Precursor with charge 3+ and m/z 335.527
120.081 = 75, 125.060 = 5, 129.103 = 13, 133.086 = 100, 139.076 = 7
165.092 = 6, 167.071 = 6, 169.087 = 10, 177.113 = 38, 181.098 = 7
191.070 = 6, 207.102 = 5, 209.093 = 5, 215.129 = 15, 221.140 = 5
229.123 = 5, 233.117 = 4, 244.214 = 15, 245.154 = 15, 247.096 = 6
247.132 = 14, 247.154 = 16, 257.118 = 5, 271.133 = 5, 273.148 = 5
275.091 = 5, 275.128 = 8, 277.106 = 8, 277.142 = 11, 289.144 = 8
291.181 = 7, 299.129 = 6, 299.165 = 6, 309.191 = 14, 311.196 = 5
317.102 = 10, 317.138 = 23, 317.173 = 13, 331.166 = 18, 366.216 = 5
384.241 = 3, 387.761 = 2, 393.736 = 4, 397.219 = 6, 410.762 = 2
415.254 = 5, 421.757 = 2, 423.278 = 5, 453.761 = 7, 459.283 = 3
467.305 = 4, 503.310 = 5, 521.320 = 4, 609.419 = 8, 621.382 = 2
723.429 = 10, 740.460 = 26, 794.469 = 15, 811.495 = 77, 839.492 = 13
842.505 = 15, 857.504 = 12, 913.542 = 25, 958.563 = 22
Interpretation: [Gln->pyro-Glu]-QPKKRFAF
P(correct): 0.65
Runners-up: none close
Peaks accounted for: 120.081 imm F, 181.098 a2, 209.093 b2, 309.191 a3, 311.196 b5++, 621.382 b5, 811.495 a7, 839.492 b7

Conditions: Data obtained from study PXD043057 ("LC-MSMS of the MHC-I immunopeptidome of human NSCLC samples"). Source species: Homo sapiens. Experimental condition: material: lung tumor tissue; clinical group: non-small cell lung carcinoma; extract: MHC class I immunoprecipitation (W6/32), eluted peptides. There was no protease digestion in this experiment. Instrument of acquisition: orbitrap.